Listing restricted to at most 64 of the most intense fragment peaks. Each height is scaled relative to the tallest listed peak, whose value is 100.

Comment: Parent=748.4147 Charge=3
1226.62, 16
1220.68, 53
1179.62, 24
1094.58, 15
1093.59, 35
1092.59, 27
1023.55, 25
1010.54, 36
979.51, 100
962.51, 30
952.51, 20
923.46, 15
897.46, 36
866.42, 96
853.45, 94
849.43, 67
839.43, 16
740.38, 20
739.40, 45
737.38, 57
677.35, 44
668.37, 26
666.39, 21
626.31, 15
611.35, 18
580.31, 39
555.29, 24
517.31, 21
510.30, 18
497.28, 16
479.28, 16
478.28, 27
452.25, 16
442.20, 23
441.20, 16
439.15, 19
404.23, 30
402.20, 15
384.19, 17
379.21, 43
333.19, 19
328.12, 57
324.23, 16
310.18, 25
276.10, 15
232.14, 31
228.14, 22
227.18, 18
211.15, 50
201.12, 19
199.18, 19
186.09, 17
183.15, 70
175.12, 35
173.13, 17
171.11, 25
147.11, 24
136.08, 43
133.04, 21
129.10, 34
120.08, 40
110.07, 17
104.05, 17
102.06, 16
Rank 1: IPAGTDLANVAPILC[Carbamidomethyl]AGVTVYK, 0.99
Modifications: carbamidomethylation on C15
Molecular formula: C101H167N25O30S
Monoisotopic mass: 2242.2031 Da
Precursor error: +8.5 ppm
Matched intensity: 37%
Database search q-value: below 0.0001
Measured neutral mass: 2242.222 Da
Residues the ladder does not order: I1-P2, A3-D6, P12-I13, C15-A16, G17-V18, T19-V20
Annotated peaks: 147.11 is y1, 310.18 is y2, 510.30 is y4, 666.39 is y6, 897.46 is y8, 1010.54 is y9, 1220.68 is y11, 211.15 is b2, 555.29 is b6, 668.37 is b7, 739.40 is b8, 853.45 is b9, 952.51 is b10, 1023.55 is b11, 129.10 is y1-H2O, 183.15 is a2, 228.14 is internal AGV, 324.23 is internal PIL, 442.20 is internal PAGTD, 133.04 is imm C(cam), 136.08 is imm Y
Looks chimeric with: LSLHEPYTVEGVEPDDLMLTAC[Carbamidomethyl]LAASR (4+, m/z 747.62): 175.12 is y1, 201.12 is b2, 333.19 is y3, 404.23 is y4, 517.31 is y5, 580.31 is b5, 677.35 is y6, 849.43 is y8, 962.51 is y9, 1226.62 is b11

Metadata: Sample from Candida albicans. Experimental condition: material: isolated mitochondria; extract: FASP trypsin digest. The protease used was trypsin. Fragmentation was carried out by HCD, with LTQ Orbitrap Elite as the instrument.